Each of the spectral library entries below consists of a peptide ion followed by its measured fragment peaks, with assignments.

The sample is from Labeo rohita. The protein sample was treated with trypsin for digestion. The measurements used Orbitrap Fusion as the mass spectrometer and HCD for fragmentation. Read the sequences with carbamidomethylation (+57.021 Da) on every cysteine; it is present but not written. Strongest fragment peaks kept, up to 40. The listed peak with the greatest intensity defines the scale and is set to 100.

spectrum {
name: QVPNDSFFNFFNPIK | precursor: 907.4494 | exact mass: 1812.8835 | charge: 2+
* 115.226 3
* 115.560 3
* 120.079 9 <imm F>
* 124.719 4
* 129.101 7 <y1-H2O>
* 136.074 6
* 147.112 7 <y1>
* 173.470 100
* 173.488 9
* 182.128 12
* 183.111 18
* 200.137 41 <a2>
* 210.122 8 <b2-H2O>
* 212.101 9
* 228.132 13 <b2>
* 246.044 5
* 307.079 5
* 327.128 16 <int PND>
* 352.522 6
* 357.247 11 <y3>
* 414.157 8 <int PNDS>
* 436.217 15
* 453.157 8
* 454.232 9
* 471.292 10 <y4>
* 553.515 6
* 645.855 5
* 691.376 6
* 765.421 7 <y6>
* 771.370 8
* 793.879 19 <y13^2>
* 1026.522 7 <y8>
* 1117.620 7
* 1135.524 11
* 1174.593 11
* 1246.665 13
* 1375.656 9 <y11>
* 1376.660 9 <y11 M+1>
* 1586.750 23 <y13>
* 1587.747 26 <y13 M+1>
}
Confidence: very strong, 99%

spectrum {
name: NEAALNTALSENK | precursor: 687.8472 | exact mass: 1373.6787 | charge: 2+
* 102.054 5 <imm E>
* 129.101 9 <y1-H2O>
* 171.075 5
* 173.466 11
* 181.060 5
* 197.127 17
* 199.070 12
* 216.096 44 <a2>
* 226.080 23 <b2-H2O>
* 227.064 5 <b2-NH3>
* 244.091 100 <b2>
* 244.164 10
* 261.154 14 <y2>
* 287.133 6 <a3>
* 297.118 5 <b3-H2O>
* 298.101 15 <b3-NH3>
* 315.128 68 <b3>
* 369.138 11 <b4-NH3>
* 372.186 5 <y3-H2O>
* 386.165 29 <b4>
* 390.197 6 <y3>
* 428.247 10
* 477.227 36 <y4>
* 590.310 21 <y5>
* 636.349 38
* 661.347 19 <y6>
* 762.392 21 <y7>
* 844.445 8
* 858.426 5 <y8-H2O>
* 859.410 10 <y8-NH3>
* 876.436 57 <y8>
* 971.511 5 <y9-H2O>
* 972.499 7 <y9-NH3>
* 989.517 43 <y9>
* 1043.533 5 <y10-NH3>
* 1060.554 50 <y10>
* 1075.569 10
* 1114.566 6 <y11-NH3>
* 1131.591 54 <y11>
* 1270.623 6
}
Confidence: very strong, 99%

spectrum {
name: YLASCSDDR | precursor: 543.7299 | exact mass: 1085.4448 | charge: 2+
* 101.070 8
* 110.070 27
* 129.101 31
* 130.085 9
* 136.074 77 <imm Y>
* 147.111 17
* 157.132 6
* 173.464 27
* 173.483 15
* 175.117 19 <y1>
* 215.138 9
* 247.106 22
* 249.158 68 <a2>
* 257.137 7
* 258.106 6
* 262.083 6
* 277.153 25 <b2>
* 285.133 10
* 290.144 14 <y2>
* 398.712 9
* 403.160 14
* 482.232 7
* 556.342 6
* 561.264 7
* 581.310 9
* 585.244 6
* 652.233 9 <y5>
* 685.384 12
* 739.262 38 <y6>
* 792.288 6 <y7-H2O>
* 793.276 6 <y7-NH3>
* 796.395 8
* 804.354 9
* 810.299 100 <y7>
* 812.299 7
* 846.427 15
* 923.382 16 <y8>
* 924.397 7
* 951.415 13
* 975.463 6
}
Confidence: very strong, 99%